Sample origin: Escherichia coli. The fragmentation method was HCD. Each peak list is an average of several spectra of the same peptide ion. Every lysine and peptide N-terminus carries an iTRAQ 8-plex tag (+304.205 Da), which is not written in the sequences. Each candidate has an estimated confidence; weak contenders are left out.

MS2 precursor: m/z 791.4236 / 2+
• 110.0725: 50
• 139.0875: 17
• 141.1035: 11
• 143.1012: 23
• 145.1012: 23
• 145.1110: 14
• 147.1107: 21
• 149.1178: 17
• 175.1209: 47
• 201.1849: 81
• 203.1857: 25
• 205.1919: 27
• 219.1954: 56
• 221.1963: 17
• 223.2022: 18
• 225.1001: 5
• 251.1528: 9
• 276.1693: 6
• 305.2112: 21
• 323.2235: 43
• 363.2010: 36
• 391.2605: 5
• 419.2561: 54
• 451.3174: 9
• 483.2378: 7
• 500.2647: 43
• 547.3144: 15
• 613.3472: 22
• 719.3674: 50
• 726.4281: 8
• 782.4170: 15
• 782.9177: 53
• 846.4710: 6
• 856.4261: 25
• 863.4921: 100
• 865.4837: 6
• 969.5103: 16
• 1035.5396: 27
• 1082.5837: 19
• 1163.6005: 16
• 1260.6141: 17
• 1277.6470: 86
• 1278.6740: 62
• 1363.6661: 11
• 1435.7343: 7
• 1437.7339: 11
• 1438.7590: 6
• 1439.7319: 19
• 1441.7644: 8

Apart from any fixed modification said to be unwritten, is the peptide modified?
No modifications to list.

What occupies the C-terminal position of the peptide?
R (arginine).

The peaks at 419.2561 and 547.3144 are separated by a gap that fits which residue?
Observed difference: 128.0583. Matching residue: glutamine (Q). Residue mass: 128.0586.

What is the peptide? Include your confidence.
1. NQGDHLLHSTR: confident

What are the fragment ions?
110.0725 imm. H; 175.1209 y1; 225.1001 internal HS; 251.1528 internal HL; 276.1693 y2; 305.2112 cleaved tag; 363.2010 y3; 391.2605 a1; 419.2561 b1; 483.2378 y4-NH3; 500.2647 y4; 547.3144 b2; 613.3472 y5; 719.3674 b4; 726.4281 y6; 782.4170 prec-H2O 2+; 782.9177 prec-NH3 2+; 846.4710 y7-NH3; 856.4261 b5; 863.4921 y7; 969.5103 b6; 1035.5396 y9; 1082.5837 b7; 1163.6005 y10

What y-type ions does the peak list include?
y1, y2, y3, y4, y5, y6, y7, y9 and y10.

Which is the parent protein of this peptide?
Chaperone protein DnaK (dnaK, P0A6Y8), residues 537 to 547.

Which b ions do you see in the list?
b1, b2, b4, b5, b6 and b7.

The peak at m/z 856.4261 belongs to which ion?
The ion b5 gives the peak at m/z 856.4261; it corresponds to the first 5 residues (NQGDH), charge 1+.